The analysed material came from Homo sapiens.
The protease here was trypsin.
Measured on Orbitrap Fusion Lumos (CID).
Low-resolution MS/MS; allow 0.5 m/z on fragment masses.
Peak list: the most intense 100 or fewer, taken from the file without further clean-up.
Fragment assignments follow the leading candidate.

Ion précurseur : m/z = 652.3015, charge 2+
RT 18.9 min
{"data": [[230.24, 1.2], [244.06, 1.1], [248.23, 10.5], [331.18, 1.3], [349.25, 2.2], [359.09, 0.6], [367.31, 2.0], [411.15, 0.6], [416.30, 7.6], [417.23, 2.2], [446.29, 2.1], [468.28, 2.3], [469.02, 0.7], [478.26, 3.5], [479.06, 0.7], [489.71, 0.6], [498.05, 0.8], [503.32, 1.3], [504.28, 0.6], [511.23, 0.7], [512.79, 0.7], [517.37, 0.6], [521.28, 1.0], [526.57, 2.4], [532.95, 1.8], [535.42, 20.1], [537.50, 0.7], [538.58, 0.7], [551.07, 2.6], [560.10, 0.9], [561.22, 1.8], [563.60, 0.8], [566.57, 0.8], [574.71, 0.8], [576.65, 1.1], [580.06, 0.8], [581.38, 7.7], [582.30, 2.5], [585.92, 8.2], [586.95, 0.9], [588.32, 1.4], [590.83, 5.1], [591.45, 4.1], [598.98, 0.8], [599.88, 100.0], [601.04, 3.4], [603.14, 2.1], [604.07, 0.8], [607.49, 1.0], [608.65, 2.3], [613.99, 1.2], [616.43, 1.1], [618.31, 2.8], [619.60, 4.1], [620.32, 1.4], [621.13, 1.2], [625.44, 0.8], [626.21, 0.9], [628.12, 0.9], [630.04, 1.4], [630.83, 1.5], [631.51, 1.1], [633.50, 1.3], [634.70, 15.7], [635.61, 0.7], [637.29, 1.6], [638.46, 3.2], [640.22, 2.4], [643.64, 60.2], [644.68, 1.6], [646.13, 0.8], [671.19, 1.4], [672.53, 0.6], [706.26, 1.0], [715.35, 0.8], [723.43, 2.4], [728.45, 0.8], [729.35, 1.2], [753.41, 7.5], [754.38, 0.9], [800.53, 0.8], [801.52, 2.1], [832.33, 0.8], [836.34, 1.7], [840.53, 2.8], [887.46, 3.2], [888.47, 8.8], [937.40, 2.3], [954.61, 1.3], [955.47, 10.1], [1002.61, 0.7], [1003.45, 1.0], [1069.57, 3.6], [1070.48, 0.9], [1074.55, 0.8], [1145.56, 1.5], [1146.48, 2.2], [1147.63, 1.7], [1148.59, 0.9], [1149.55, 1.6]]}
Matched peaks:
y3 +NES: 349.25
y5 +SD: 551.07
b1 +[TMT6plex]-H: 367.31
b2 +T: 468.28
b3 +L: 581.38
b4 +G: 638.46
b5 +D: 753.41
b6 +S: 840.53
b7 +D: 955.47
b7++: 478.26
b8 +N: 1069.57
b8++: 535.42
b9++ +E: 599.88
prec-H2O++: 643.64
b3 M+1: 582.30
b5 M+1: 754.38
b8 M+1: 1070.48
Best hit: [TMT6plex]-HTLGDSDNES
Conf.: 99%
Mods: a TMT 6/10/11-plex tag on the N-terminus; Precursor mass error: -0.5 ppm; Matched intensity: 59%; Bond coverage: 9 of 9; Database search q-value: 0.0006; Protein: Ferritin heavy chain (FTH1, P02794); Measured neutral mass: 1302.588 Da